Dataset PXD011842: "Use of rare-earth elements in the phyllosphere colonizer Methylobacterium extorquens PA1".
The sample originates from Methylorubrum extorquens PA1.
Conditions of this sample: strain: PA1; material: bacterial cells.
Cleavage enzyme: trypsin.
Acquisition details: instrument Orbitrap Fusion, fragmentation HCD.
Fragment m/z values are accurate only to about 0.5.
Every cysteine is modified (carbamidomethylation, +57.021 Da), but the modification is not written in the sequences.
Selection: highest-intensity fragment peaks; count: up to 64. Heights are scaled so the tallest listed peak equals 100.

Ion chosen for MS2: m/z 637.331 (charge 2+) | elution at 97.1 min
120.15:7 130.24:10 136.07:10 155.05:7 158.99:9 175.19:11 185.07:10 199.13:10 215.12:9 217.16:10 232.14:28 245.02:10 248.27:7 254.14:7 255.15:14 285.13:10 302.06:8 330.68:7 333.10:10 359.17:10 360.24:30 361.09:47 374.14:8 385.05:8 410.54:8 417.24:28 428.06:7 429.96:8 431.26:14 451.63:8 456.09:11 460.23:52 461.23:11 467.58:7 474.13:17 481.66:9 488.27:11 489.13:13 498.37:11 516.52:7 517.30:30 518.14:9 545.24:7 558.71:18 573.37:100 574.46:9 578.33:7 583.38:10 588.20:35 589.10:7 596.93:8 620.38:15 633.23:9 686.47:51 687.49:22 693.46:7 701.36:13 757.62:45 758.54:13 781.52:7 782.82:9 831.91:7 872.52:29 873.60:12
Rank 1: [Carbamyl]-GGPFDAILVEGR (90%)
Molecular formula: C56H88N16O18; Bond coverage: 9 of 11; Precursor neutral mass: 1272.647 Da; Stretches of unproven order: G1-P3
Marked peaks: 175.19 -> y1 +R, 232.14 -> y2 +G, 361.09 -> y3 +E, 460.23 -> y4 +V, 573.37 -> y5 +L, 686.47 -> y6 +I, 757.62 -> y7 +A, 872.52 -> y8 +D, 255.15 -> b3 +[Carbamyl]-GGP, 517.30 -> b5 +FD, 588.20 -> b6 +A, 701.36 -> b7 +I, 215.12 -> y2-NH3, 578.33 -> y11-H2O²⁺, 374.14 -> a4, 120.15 -> imm(F), 461.23 -> y4+i, 518.14 -> b5+i, 574.46 -> y5+i, 589.10 -> b6+i, 687.49 -> y6+i, 758.54 -> y7+i, 873.60 -> y8+i